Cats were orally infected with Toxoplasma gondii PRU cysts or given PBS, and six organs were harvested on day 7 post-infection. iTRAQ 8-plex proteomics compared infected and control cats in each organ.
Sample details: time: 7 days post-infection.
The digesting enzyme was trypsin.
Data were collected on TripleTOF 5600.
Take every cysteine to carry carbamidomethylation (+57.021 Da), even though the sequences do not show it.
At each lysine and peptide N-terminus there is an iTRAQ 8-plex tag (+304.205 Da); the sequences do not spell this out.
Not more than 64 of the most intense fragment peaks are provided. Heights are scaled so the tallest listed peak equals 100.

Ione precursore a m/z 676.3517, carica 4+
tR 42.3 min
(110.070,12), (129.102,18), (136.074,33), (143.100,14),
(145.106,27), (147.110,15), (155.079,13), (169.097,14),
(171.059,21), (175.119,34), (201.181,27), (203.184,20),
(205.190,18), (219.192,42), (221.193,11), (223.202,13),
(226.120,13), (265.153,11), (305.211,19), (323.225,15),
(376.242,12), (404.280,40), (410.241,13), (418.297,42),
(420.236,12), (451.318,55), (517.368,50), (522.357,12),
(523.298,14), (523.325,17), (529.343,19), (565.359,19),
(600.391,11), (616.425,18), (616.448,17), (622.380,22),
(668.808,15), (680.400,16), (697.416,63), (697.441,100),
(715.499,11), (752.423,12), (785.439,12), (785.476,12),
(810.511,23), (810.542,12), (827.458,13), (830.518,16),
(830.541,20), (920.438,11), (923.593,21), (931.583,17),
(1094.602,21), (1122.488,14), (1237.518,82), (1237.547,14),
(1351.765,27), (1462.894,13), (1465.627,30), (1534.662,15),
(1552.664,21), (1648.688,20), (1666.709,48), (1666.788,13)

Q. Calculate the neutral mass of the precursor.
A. Taking the proton mass 1.00728 off the m/z and then multiplying by 4 gives 2701.378 Da.

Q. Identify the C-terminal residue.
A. R, arginine.

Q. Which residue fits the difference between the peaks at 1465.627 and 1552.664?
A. The peaks are 87.037 apart, matching serine (S) with residue mass 87.032.

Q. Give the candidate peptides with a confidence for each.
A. DRDNDSDDVESNLLLPAGIALR
Probability correct: 99%

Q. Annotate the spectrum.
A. y7 = 697.44; b8 = 1237.52; b12 = 1666.71; y1 = 175.12; b10 = 1465.63; y8 = 810.51; b11 = 1552.66; y9 = 923.59; b12-H2O = 1648.69; tag ion = 305.21; y5 = 529.34; internal PAGIAL = 523.33; y7-NH3 = 680.40; b11-H2O = 1534.66; b9(2+) = 668.81; b7 = 1122.49; internal PAGIA = 410.24; internal PAG = 226.12; b1 = 420.24; y6 = 600.39; b5 = 920.44

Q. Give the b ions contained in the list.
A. b1, b5, b7, b8, b9, b10, b11 and b12.

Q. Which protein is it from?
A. C2 domain-containing protein (MYOF, A0ABI7XJ63), residues 335 to 356.

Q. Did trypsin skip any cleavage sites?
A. No cut occurred after R2, so the count is 1.

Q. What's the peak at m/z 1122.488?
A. That peak, m/z 1122.488, is b7: the first 7 residues (DRDNDSD), charge 1+.